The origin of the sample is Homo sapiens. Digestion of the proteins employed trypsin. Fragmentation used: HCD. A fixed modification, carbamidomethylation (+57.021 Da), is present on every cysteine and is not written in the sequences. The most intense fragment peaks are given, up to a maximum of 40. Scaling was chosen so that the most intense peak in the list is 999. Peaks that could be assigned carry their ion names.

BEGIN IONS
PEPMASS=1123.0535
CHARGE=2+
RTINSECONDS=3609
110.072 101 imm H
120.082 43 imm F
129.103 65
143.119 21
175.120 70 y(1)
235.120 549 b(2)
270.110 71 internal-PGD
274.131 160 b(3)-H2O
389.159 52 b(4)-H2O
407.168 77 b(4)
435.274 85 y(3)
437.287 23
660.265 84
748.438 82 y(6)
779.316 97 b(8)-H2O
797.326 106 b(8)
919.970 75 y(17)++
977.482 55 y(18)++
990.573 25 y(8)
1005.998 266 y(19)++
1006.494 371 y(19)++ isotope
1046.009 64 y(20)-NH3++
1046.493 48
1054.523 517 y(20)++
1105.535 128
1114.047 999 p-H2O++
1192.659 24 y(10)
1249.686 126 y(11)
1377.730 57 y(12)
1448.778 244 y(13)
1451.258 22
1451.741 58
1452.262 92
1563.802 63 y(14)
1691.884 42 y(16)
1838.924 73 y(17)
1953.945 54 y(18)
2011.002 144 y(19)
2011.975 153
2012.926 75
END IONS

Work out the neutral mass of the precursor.
From (m/z − 1.00728) × 2 we get 2244.092 Da.

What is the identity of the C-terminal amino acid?
Arginine [R].

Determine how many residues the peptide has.
Peptide length = 21 residues.

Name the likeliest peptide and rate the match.
- HPGDFGADAQGAMNKALELFR	0.99